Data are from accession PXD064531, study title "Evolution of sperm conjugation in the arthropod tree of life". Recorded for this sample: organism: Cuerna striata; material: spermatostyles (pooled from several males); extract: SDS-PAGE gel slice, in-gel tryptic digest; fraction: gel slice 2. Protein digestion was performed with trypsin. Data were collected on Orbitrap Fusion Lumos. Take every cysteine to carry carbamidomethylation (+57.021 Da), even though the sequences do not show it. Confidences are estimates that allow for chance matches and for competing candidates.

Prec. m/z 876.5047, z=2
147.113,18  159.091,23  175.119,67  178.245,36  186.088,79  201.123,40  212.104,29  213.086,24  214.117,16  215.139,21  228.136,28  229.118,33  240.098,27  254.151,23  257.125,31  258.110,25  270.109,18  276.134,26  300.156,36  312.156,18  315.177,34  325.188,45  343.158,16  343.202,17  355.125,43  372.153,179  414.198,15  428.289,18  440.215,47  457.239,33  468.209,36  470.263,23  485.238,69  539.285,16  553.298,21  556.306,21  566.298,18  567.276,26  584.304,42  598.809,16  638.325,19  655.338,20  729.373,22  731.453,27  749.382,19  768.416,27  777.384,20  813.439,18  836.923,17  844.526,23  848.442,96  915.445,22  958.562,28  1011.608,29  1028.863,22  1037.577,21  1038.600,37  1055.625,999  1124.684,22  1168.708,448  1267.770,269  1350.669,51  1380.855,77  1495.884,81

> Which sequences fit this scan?
NAADLVLPNLTTGALLR
Certainty: 0.99

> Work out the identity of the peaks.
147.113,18[unknown]  159.091,23[unknown]  175.119,67[y1]  178.245,36[unknown]  186.088,79[b2]  201.123,40[internal DL-CO]  212.104,29[internal PN]  213.086,24[unknown]  214.117,16[unknown]  215.139,21[internal LT]  228.136,28[internal NL]  229.118,33[internal DL]  240.098,27[b3-NH3]  254.151,23[unknown]  257.125,31[b3]  258.110,25[internal AAD]  270.109,18[unknown]  276.134,26[unknown]  300.156,36[internal ADL]  312.156,18[unknown]  315.177,34[unknown]  325.188,45[internal LPN]  343.158,16[unknown]  343.202,17[unknown]  355.125,43[b4-NH3]  372.153,179[b4]  414.198,15[unknown]  428.289,18[unknown]  440.215,47[unknown]  457.239,33[a5]  468.209,36[b5-NH3]  470.263,23[unknown]  485.238,69[b5]  539.285,16[unknown]  553.298,21[unknown]  556.306,21[a6]  566.298,18[b6-H2O]  567.276,26[b6-NH3]  584.304,42[b6]  598.809,16[unknown]  638.325,19[unknown]  655.338,20[unknown]  729.373,22[unknown]  731.453,27[y7]  749.382,19[unknown]  768.416,27[unknown]  777.384,20[unknown]  813.439,18[unknown]  836.923,17[unknown]  844.526,23[y8]  848.442,96[unknown]  915.445,22[unknown]  958.562,28[y9]  1011.608,29[unknown]  1028.863,22[unknown]  1037.577,21[unknown]  1038.600,37[y10-NH3]  1055.625,999[y10]  1124.684,22[unknown]  1168.708,448[y11]  1267.770,269[y12]  1350.669,51[unknown]  1380.855,77[y13]  1495.884,81[y14]